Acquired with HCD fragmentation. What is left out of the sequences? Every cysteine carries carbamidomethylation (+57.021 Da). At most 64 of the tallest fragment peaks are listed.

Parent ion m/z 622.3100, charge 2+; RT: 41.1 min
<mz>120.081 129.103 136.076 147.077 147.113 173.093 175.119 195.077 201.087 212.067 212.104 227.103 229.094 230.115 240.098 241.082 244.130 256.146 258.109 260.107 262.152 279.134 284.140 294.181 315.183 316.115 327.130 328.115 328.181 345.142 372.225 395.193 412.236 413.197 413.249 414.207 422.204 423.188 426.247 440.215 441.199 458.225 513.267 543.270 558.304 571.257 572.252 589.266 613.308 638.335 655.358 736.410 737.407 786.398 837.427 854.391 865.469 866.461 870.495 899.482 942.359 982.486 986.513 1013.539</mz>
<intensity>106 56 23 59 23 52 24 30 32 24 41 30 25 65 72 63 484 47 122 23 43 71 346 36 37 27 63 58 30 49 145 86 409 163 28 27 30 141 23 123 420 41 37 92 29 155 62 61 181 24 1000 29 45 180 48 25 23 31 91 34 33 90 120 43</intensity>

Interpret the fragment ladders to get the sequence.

Neutral precursor mass: 1242.605 Da, from m/z 622.3100 at charge 2+.

Starting from water plus a proton (19.018), the y series reads from the C-terminus:
y1 147.077: +128.059 = Q
y2 244.130: +97.053 = P
y3 372.225: +128.095 = K
y4 558.304: +186.079 = W
y5 655.358: +97.054 = P
y6 786.398: +131.040 = M
y7 899.482: +113.084 = L/I
y8 986.513: +87.031 = S
How far from the last y ion to MH+? 257.10 = a gap (could be A + W, or C(+57.02) + P, or E + Q, in either order)

We read the b series from the N-terminus, starting from a proton (1.007):
b2 258.109: +257.102 = a gap (could be A + W, or C(+57.02) + P, or E + Q, in either order)
b3 345.142: +87.033 = S
b4 458.225: +113.083 = L/I
b5 589.266: +131.041 = M

What the steps support is [gap 257.102]SLMPWKPQ; they leave the rest open. L = Leu or Ile.

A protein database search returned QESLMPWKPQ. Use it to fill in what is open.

257.102: QE, 257.101 by calculation
Peptide mass: 1242.607 Da (calculated).

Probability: 99%
Peak assignments: 147.077 y1; 244.130 y2; 372.225 y3; 558.304 y4; 655.358 y5; 328.181 y5^2; 786.398 y6; 899.482 y7; 986.513 y8; 258.109 b2; 345.142 b3; 458.225 b4; 589.266 b5; 227.103 y2-17; 638.335 y5-17; 240.098 b2-18; 241.082 b2-17; 327.130 b3-18; 328.115 b3-17; 440.215 b4-18; 441.199 b4-17; 571.257 b5-18; 854.391 b7-18; 982.486 b8-18; 230.115 a2; 613.308 precursor-18^2; 256.146 int(PW-28); 284.140 int(PW); 315.183 int(WK); 412.236 int(PWK)